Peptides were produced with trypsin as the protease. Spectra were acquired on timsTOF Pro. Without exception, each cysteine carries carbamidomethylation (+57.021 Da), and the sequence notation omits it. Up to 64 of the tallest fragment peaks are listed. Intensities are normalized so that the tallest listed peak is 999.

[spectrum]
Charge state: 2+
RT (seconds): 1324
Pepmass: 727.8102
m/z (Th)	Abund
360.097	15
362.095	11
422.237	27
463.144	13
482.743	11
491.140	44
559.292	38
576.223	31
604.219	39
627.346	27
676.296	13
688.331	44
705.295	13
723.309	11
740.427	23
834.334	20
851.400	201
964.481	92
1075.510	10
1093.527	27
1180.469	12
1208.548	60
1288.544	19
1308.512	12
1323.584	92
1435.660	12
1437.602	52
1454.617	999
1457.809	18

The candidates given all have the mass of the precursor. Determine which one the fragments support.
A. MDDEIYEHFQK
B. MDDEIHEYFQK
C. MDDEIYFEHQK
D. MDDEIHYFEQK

Answer: A, MDDEIYEHFQK. b and y ions matched to peaks: 14 for A, 12 for B, 12 for C and 11 for D.

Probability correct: 99%
Annotation:
mz,ion
422.237,y3 +FQK
559.292,y4 +H
688.331,y5 +E
851.400,y6 +Y
964.481,y7 +I
482.743,y7++
1093.527,y8 +E
1208.548,y9 +D
1323.584,y10 +D
362.095,b3 +MDD
491.140,b4 +E
604.219,b5 +I
1180.469,b9
1308.512,b10 +Q
1075.510,y8-H2O
463.144,a4
1454.617,parent